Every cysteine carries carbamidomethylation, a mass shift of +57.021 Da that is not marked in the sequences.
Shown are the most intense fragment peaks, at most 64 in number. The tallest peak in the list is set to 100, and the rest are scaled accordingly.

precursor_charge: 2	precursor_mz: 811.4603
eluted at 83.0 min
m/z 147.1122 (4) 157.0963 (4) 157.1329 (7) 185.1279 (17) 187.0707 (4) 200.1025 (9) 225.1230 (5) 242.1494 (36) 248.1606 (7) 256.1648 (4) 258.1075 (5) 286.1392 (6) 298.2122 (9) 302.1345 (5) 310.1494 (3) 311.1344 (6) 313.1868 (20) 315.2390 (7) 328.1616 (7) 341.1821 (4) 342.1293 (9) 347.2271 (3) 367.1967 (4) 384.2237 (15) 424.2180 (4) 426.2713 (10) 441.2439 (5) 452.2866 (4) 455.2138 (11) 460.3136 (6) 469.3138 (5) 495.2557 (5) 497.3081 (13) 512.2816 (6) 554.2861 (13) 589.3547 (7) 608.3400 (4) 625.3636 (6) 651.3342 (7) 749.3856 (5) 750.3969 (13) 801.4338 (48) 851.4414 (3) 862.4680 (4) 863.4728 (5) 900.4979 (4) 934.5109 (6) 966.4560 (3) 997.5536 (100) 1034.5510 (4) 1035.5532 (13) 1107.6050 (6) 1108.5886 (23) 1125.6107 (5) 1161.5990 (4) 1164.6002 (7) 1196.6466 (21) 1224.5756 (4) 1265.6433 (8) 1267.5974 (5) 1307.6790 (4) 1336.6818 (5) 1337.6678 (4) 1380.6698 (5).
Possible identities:
1. LALQAQPVPDELVTK [firm, 99%]
Modifications: none; Chemical formula: C73H124N18O23; Calculated monoisotopic mass: 1620.9087 Da; Precursor error: -1.6 ppm; Bonds covered: 12 of 14; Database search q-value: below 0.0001; Species: Homo sapiens; Observed mass: 1620.906 Da; Order not shown by the fragments: L1-A2, P9-D10
Peaks accounted for: 147.1122: y1 | 157.1329: a2 | 185.1279: b2 | 200.1025: internal-QA | 242.1494: internal-LQ | 248.1606: y2 | 298.2122: b3 | 313.1868: internal-ALQ | 328.1616: internal-QAQ | 342.1293: internal-PDE | 347.2271: y3 | 384.2237: internal-ALQA | 426.2713: b4 | 441.2439: internal-LQAQ | 455.2138: internal-PDEL | 460.3136: y4 | 469.3138: a5 | 497.3081: b5 | 589.3547: y5 | 608.3400: b6-NH3 | 625.3636: b6 | 651.3342: internal-PVPDEL | 801.4338: y7 | 900.4979: y8 | 997.5536: y9 | 1107.6050: y10-H2O | 1108.5886: y10-NH3 | 1125.6107: y10 | 1196.6466: y11 | 1307.6790: y12-NH3
Likely interfering peptide: VGEATETALTCLVEK/2 at m/z 810.91, with 157.0963: b2 | 286.1392: b3 | 749.3856: y6 | 862.4680: y7 | 1034.5510: y9

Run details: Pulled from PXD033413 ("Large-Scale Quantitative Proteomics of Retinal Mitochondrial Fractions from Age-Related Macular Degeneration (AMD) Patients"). The sample was taken from Homo sapiens. Experimental condition: material: retinal pigment epithelium, organelle-enriched fraction; clinical group: early AMD (Minnesota Grading System stage 2). The protease used was trypsin. Tandem mass spectra were obtained on Orbitrap Fusion Lumos.